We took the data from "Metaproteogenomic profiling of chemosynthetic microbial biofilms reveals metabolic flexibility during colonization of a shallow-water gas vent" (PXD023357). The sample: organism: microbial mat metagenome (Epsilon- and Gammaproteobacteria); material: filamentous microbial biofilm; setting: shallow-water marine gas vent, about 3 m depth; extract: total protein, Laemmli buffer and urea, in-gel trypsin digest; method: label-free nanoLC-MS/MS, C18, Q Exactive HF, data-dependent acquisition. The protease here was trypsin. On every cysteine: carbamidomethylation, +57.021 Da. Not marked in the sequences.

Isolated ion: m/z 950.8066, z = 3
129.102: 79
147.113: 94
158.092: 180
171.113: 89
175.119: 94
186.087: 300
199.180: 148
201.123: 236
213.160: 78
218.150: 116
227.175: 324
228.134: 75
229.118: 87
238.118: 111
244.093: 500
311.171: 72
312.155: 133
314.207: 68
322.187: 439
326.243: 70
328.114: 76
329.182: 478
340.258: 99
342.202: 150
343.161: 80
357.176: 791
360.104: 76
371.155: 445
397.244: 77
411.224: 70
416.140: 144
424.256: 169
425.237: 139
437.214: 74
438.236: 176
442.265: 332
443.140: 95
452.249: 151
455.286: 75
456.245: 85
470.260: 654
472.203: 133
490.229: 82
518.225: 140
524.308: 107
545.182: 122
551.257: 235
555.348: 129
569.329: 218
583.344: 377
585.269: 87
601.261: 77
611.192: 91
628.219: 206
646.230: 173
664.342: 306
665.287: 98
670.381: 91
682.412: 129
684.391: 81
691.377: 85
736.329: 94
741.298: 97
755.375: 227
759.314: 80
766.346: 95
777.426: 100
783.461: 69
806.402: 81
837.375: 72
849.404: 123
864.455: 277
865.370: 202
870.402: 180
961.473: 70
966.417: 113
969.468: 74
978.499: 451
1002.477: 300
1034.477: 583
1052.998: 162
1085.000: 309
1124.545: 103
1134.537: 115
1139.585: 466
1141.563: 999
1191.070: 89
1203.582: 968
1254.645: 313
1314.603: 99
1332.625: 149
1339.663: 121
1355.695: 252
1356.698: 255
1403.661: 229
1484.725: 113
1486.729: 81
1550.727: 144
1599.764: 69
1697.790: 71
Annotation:
147.113: y1+
218.150: y2+
438.236: y4+
585.269: y5+
755.375: y7+
870.402: y8+
969.468: y9+
1203.582: y11+
1332.625: y12+
1403.661: y13+
1550.727: y14+
1697.790: y15+
849.404: y15++
1034.477: y19++
1085.000: y20++
244.093: b3+
343.161: b4+
456.245: b5+
569.329: b6+
682.412: b7+
783.461: b8+
129.102: y1-H2O+
201.123: y2-NH3+
691.377: y7-CH4SO+
806.402: y8-CH4SO+
1139.585: y11-CH4SO+
1314.603: y12-H2O+
1339.663: y13-CH4SO+
1486.729: y14-CH4SO+
1002.477: y19-CH4SO++
1052.998: y20-CH4SO++
326.243: int VLL
340.258: int LLI
357.176: int TPSA
371.155: int PSAD
518.225: int PSADF
Best candidate: GADVLLITPSADFFAEPHVDGLM(+15.99)GYAK
Posterior probability: 0.99
Mods: oxidation on M23; Molecular formula: C130H196N30O40S; Error: +1.2 ppm; Matched intensity: 41%; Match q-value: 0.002; Specificity: one end was not made by the enzyme; Residues whose order the peaks leave open: G1-D3, P9-D12, P17-H18, G21-L22, G24-Y25